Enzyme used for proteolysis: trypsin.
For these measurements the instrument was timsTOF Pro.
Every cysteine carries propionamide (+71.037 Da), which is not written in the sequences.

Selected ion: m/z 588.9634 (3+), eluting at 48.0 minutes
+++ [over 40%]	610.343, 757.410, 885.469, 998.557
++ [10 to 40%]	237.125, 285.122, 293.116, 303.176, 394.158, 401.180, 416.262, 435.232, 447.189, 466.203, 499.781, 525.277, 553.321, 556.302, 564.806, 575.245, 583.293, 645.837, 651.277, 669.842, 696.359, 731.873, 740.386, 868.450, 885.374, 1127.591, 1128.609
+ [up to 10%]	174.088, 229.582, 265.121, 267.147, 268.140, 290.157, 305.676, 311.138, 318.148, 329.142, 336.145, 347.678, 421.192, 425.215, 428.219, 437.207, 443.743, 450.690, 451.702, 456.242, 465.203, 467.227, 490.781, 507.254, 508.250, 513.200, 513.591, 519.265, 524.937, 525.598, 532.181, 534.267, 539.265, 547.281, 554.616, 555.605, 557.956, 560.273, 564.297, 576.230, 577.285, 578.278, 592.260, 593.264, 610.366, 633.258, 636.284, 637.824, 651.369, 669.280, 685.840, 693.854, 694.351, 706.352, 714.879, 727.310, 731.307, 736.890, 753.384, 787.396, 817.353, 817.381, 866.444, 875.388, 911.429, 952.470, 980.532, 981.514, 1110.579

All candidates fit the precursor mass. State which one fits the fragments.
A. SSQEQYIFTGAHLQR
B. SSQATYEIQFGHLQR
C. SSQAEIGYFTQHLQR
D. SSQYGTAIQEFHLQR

The answer is B.

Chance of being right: 99%
Fragment ions:
285.122: b3-H2O
293.116: internal YE
303.176: y2
305.676: y5^2
394.158: internal TYE
416.262: y3
499.781: y8^2
553.321: y4
564.297: y9^2
583.293: parent-NH3^3
610.343: y5
645.837: y10^2
696.359: y11^2
731.873: y12^2
740.386: y6-NH3
757.410: y6
787.396: y13-NH3^2
868.450: y7-NH3
885.469: y7
981.514: y8-NH3
998.557: y8
1110.579: y9-NH3
1127.591: y9